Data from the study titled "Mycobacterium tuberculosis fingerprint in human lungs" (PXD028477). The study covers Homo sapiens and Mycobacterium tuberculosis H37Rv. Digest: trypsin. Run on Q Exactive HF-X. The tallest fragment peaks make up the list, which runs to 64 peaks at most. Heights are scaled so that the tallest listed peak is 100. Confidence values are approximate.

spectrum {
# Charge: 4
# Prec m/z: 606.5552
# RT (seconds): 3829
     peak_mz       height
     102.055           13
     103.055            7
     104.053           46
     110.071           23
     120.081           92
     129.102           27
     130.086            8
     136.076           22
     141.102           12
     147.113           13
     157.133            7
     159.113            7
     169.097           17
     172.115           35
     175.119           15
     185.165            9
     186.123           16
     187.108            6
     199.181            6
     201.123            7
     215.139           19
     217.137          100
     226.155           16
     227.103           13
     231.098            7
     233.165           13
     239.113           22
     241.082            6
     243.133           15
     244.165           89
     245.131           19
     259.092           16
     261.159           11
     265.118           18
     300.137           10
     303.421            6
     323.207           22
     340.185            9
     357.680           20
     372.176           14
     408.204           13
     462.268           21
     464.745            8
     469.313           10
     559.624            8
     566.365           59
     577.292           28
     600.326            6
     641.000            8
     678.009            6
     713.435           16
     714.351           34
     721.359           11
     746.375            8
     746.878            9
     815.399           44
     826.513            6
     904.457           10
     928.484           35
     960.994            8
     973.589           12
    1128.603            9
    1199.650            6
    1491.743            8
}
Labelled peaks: y1 +R at 175.119 | y4 +SSI at 462.268 | y5 +D at 577.292 | y6 +H at 714.351 | y6++ at 357.680 | y7 +T at 815.399 | y7++ at 408.204 | y8 +L at 928.484 | y8++ at 464.745 | y10 +SI at 1128.603 | y11 +A at 1199.650 | y11++ at 600.326 | y13 +YE at 1491.743 | y13++ at 746.375 | y14+++ +K[+57.0215] at 559.624 | y15++ +M at 904.457 | y16++ +I at 960.994 | y16+++ at 641.000 | b2 +ML at 245.131 | a2 at 217.137 | internal SI at 201.123 | internal LT at 215.139 | internal EE-CO at 231.098 | internal TH at 239.113 | internal EE-H2O at 241.082 | internal LE at 243.133 | internal EE at 259.092 | internal LEE at 372.176 | Imm-E at 102.055 | Imm-M at 104.053 | Imm-H at 110.071 | Imm-Y at 136.076 | y13++ isotope at 746.878
ID: MLEEIMK[+57.0215]YEASILTHDSSIR (prob. 85%); alternatively another sequence or form (prob. 15%)
Modifications: carbamidomethylation on K7; Intensity explained: 51%; Cleavages seen: 13 of 19; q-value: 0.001; Protein: Fibrinogen gamma chain (FGG, P02679); Position in protein: 115-134; Organism: Homo sapiens; Observed mass: 2422.192 Da; Stretches of unproven order: M1-L2, Y8-E9, S11-I12, S17-I19